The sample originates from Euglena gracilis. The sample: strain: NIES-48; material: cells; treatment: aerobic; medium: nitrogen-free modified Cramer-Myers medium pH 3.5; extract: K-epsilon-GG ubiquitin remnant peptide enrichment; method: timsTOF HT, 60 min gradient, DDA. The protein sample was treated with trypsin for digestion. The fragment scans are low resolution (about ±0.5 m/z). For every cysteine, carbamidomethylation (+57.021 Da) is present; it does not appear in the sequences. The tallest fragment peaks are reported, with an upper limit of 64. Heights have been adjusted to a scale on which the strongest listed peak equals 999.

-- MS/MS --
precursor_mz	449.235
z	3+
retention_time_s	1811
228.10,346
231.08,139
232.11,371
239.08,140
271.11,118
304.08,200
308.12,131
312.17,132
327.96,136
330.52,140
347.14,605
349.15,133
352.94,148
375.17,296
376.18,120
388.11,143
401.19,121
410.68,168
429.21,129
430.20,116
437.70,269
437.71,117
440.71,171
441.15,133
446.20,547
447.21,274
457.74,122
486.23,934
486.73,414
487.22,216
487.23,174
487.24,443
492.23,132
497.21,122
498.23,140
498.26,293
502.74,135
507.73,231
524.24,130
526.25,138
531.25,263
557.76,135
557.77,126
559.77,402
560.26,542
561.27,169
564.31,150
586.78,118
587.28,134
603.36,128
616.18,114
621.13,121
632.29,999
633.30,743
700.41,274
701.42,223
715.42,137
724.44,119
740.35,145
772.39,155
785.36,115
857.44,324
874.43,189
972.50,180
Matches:
* VQFPK[GG]WVDGR	firm, 99%
PTMs: a diglycine remnant of ubiquitin on K5
Elemental formula: C62H92N18O16
Theoretical neutral mass: 1344.6939 Da
Backbone bonds with an ion: 8 of 9
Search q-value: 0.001
Protein match: cAMP-dependent protein kinase catalytic subunit (EPK2, Q9SXP9)
Position in protein: 234-243
Neutral mass: 1344.683 Da
Explained peaks: 632.29 [y5], 486.23 [y7++], 347.14 [y3], 446.20 [y4], 560.26 [y8++], 232.11 [y2], 228.10 [b2], 375.17 [b3], 437.70 [y6++], 874.43 [y6], 557.76 [b8++], 586.78 [b9++]